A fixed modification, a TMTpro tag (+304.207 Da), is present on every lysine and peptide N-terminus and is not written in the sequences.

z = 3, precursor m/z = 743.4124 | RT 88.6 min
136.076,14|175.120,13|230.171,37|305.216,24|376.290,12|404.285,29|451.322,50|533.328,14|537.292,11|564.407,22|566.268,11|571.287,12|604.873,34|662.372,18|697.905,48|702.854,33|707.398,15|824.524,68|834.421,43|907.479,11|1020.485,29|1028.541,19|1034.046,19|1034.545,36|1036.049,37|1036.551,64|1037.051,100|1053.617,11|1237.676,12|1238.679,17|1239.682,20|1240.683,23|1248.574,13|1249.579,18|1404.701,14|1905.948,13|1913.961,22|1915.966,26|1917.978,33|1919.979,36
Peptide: VEEGDGEIRDPYLK
Reliability: secure
Precursor error: +7.7 ppm
Intensity explained: 42%
Cleavages seen: 8 of 13
From protein: Adenylate cyclase type 2 (Adcy2, Q80TL1)
Fragment annotation: 136.076 immonium Y, 305.216 cleaved tag, 376.290 a1, 404.285 b1, 451.322 y1, 533.328 b2, 564.407 y2, 604.873 y7++, 662.372 b3, 697.905 y9++, 702.854 b10++, 824.524 y4, 834.421 b5, 1020.485 b7, 1404.701 b10

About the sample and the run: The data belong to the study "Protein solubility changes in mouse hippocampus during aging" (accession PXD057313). The analysed material came from Mus musculus. Sample conditions: run type: fraction series; material: hippocampus; fraction: 27. Cleavage enzyme: trypsin. Fragmentation: HCD; instrument: Orbitrap Exploris 480.